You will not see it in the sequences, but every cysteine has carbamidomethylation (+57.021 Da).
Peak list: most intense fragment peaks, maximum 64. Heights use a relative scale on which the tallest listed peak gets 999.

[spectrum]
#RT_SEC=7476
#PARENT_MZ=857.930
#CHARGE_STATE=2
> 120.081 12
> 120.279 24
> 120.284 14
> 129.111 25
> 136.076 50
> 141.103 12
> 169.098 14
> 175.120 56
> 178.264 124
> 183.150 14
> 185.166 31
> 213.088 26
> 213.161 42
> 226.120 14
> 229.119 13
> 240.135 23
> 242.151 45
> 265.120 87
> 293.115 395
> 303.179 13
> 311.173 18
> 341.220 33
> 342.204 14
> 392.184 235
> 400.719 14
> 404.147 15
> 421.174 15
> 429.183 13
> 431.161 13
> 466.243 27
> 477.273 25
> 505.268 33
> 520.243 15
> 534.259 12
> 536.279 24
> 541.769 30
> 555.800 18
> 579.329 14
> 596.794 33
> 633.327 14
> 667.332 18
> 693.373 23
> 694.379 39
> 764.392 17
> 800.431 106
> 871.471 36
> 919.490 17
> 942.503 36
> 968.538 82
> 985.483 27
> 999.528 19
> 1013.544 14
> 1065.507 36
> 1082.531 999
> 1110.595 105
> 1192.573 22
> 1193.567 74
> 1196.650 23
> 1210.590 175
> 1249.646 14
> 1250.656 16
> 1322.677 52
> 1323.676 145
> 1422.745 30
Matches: {"YEVLQPEYNLYQR": 0.99}
Modified residues: none | Formula: C79H115N19O24 | Monoisotopic mass: 1713.8362 Da | Intensity explained: 73% | Cleavages seen: 10 of 12 | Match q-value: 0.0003 | Source protein: Probable oxidoreductase protein, aldo/keto reductase family (RHE_CH00271, Q2KDJ2) | Protein's organism: Rhizobium etli | Observed mass: 1713.845 Da | Residues whose order the peaks leave open: Y1-E2, E7-Y8
Ions assigned: {"immonium Y": 136.076, "y1": 175.120, "internal-VL-CO": 185.166, "internal-VL": 213.161, "internal-QP": 226.120, "internal-EV": 229.119, "internal-LQ": 242.151, "a2": 265.120, "b2": 293.115, "y2": 303.179, "internal-VLQ": 341.220, "internal-EVL": 342.204, "b3": 392.184, "y3": 466.243, "a4": 477.273, "b4": 505.268, "internal-EYNL": 520.243, "y8++": 541.769, "y4": 579.329, "y9-H2O++": 596.794, "b5": 633.327, "y5": 693.373, "y7": 985.483, "y8-NH3": 1065.507, "y8": 1082.531, "y9-H2O": 1192.573, "y9-NH3": 1193.567, "y9": 1210.590, "y10": 1323.676, "y11": 1422.745}

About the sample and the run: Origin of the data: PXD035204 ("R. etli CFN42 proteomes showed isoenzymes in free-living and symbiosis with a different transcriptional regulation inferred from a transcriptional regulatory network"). The sample was taken from Rhizobium etli CFN 42. Sample conditions: strain: CFN42; material: bacteroids from root nodules; setting: symbiosis with Phaseolus vulgaris; time: 18 days post-inoculation. The protease here was trypsin. Run on LTQ, fragmented with HCD.